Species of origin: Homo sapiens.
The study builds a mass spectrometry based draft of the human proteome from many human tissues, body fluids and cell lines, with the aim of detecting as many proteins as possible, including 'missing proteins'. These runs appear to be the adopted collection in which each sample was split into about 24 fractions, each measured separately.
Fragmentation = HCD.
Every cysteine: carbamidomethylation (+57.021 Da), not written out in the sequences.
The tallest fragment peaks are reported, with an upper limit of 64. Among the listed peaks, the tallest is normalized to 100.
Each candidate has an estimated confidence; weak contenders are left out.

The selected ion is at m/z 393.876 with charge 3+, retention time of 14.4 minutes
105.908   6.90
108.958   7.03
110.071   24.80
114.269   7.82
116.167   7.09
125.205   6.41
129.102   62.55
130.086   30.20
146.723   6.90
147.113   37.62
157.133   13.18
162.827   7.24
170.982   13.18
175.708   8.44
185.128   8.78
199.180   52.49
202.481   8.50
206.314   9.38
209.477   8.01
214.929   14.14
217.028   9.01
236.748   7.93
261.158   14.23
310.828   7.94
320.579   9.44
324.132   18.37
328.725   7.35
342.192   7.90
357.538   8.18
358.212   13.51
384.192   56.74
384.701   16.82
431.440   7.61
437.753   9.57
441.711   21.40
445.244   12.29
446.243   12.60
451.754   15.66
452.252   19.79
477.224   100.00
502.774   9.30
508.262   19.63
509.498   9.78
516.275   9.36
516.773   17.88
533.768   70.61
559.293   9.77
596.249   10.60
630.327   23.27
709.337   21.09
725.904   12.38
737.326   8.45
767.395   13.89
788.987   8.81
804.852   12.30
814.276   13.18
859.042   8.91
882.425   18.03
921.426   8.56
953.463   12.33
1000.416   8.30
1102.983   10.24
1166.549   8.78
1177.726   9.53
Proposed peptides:
1. LLADHANSPNK: 99%
Mods: none
Calculated mass: 1178.6044 Da
Explained intensity: 58%
From protein: Trifunctional enzyme subunit alpha, mitochondrial (HADHA, P40939)
Taxon: Homo sapiens
Order not shown by the fragments: none
Fragment ions: 110.071 [imm(H)], 129.102 [y1-H2O], 130.086 [y1-NH3], 147.113 [y1], 185.128 [internal-LA], 199.180 [a2], 261.158 [y2], 324.132 [internal-ADH], 358.212 [y3], 384.192 [y7²⁺], 441.711 [y8²⁺], 445.244 [y4], 477.224 [y9²⁺], 508.262 [b10-H2O²⁺], 533.768 [y10²⁺], 559.293 [y5], 630.327 [y6], 767.395 [y7], 882.425 [y8], 953.463 [y9]